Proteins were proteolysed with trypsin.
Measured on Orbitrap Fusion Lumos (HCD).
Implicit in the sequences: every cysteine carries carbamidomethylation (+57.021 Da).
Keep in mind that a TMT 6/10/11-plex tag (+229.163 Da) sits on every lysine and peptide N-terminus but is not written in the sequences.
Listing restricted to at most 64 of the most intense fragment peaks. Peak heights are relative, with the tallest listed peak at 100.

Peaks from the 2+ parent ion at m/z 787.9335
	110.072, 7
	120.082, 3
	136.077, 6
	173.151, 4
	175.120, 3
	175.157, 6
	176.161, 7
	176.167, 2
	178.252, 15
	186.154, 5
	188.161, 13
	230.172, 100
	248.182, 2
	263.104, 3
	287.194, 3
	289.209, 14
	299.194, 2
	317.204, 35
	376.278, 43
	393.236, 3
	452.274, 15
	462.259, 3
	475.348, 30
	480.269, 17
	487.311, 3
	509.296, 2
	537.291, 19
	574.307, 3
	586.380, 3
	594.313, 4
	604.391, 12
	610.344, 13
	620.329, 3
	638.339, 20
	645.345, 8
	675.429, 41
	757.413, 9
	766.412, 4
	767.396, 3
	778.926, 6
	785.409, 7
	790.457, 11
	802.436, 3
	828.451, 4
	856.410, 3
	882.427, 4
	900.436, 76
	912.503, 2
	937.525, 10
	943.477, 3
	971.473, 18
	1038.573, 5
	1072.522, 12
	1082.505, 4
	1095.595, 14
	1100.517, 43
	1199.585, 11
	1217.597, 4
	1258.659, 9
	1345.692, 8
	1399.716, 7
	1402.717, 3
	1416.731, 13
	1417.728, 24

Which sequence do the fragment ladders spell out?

The precursor ion (m/z 787.9335, charge 2+) has a neutral mass of 1573.852 Da.

Reading the y ions from the C-terminus, with water plus a proton (19.018) as the start:
y1 376.278: +357.260 = K(+229.16)
y2 475.348: +99.070 = V
y3 604.391: +129.043 = E
y4 675.429: +71.038 = A
y5 790.457: +115.028 = D
y6 937.525: +147.068 = F
y7 1038.573: +101.048 = T
y8 1095.595: +57.022 = G
y9 1258.659: +163.064 = Y
Delta mass, final y ion to intact peptide (MH+): 316.20 = S with the terminal +229.16

b-ion series, N-terminus onward, starting at 1.007 (a proton):
b1 317.204: +316.197 = S with the terminal +229.16
b2 480.269: +163.065 = Y
b3 537.291: +57.022 = G
b4 638.339: +101.048 = T
b5 785.409: +147.070 = F
b6 900.436: +115.027 = D
b7 971.473: +71.037 = A
b8 1100.517: +129.044 = E
b9 1199.585: +99.068 = V
What remains between the final b ion and the whole peptide (MH+, less water)? 357.26 = K(+229.16)

We match the spectrum to SYGTFDAEVK, calculated mass 1573.839 Da.

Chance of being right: 99%
Annotated peaks: y1 376.278; y2 475.348; y3 604.391; y4 675.429; y5 790.457; y6 937.525; y7 1038.573; y8 1095.595; y9 1258.659; b1 317.204; b2 480.269; b3 537.291; b4 638.339; b5 785.409; b6 900.436; b7 971.473; b8 1100.517; b9 1199.585; y3-H2O 586.380; b2-H2O 462.259; b4-H2O 620.329; b5-H2O 767.396; b6-H2O 882.427; b8-H2O 1082.505; a1 289.209; a2 452.274; a3 509.296; a4 610.344; a5 757.413; a7 943.477; a8 1072.522; parent-H2O(2+) 778.926; int. FD 263.104; Imm-F 120.082; Imm-Y 136.077; cleaved tag 230.172